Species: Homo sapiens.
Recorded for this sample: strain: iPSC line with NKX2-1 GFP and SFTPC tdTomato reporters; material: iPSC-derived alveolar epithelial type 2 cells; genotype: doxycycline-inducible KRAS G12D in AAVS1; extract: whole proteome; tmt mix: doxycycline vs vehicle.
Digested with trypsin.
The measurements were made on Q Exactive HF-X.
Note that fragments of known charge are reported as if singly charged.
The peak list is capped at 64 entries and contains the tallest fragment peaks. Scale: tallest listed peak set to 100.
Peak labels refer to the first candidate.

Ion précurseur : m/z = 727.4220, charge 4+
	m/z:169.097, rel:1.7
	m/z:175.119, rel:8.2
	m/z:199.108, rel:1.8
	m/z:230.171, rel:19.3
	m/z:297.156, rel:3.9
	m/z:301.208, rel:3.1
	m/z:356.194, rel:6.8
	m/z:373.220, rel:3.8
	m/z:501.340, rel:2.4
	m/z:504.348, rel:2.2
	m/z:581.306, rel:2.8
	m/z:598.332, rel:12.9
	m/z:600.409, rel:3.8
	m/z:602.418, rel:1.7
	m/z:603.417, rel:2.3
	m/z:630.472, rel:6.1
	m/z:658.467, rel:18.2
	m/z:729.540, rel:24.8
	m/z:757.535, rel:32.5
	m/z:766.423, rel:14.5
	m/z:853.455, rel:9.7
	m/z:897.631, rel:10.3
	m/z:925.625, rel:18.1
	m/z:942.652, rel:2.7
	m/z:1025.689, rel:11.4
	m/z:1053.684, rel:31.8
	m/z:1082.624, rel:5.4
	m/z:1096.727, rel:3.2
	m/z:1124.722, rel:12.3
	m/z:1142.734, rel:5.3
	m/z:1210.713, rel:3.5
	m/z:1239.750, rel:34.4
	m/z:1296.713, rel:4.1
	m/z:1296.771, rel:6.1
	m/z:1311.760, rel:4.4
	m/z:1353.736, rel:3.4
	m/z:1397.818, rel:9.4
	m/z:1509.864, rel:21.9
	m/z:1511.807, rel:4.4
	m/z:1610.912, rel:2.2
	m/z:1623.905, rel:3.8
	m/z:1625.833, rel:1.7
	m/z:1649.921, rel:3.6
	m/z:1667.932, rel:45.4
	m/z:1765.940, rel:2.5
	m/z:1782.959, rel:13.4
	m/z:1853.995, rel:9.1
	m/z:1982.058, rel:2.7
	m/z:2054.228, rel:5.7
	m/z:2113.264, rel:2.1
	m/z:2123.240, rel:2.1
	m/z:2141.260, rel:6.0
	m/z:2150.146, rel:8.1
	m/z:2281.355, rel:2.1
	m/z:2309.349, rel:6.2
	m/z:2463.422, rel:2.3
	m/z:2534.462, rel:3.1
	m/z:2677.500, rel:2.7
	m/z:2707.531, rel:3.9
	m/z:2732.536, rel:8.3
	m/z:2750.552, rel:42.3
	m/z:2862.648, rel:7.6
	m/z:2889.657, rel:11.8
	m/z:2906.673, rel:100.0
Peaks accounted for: 175.119 = y1, 373.220 = y3, 598.332 = y6, 766.423 = y8, 853.455 = y9, 1210.713 = y10, 1311.760 = y11, 1509.864 = y13, 1610.912 = y14, 1667.932 = y15, 1782.959 = y16, 1853.995 = y17, 1982.058 = y18, 2150.146 = y20, 301.208 = b1, 658.467 = b2, 757.535 = b3, 925.625 = b5, 1053.684 = b6, 1124.722 = b7, 1239.750 = b8, 1296.771 = b9, 1397.818 = b10, 2054.228 = b14, 2141.260 = b15, 2309.349 = b17, 2463.422 = b19, 2534.462 = b20, 356.194 = y3-17, 581.306 = y6-17, 1649.921 = y15-18, 1765.940 = y16-17, 2123.240 = b15-18, 630.472 = a2, 729.540 = a3, 897.631 = a5, 1025.689 = a6, 1096.727 = a7, 2113.264 = a15, 2281.355 = a17, 2906.673 = parent, 169.097 = int(PA), 199.108 = int(TP), 297.156 = int(PAQ), 230.171 = tag ion
Peptide call: [+229.1629]-AK[+229.1629]VPAQAN[+0.9840]GTPTTK[+229.1629]SPAPGAPTR - 99%
Modified residues: a TMT 6/10/11-plex tag on the N-terminus, a TMT 6/10/11-plex tag on K2, deamidation on N8 and a TMT 6/10/11-plex tag on K14; Monoisotopic mass: 2905.6594 Da; Explained intensity: 82%; Bonds covered: 17 of 22; Source protein: Myb-binding protein 1A (MYBBP1A, Q9BQG0); Position in protein: 1218-1240; Precursor neutral mass: 2905.659 Da; Residues whose order the peaks leave open: P4-A5, P11-T12, P16-A17, P18-G19, P21-T22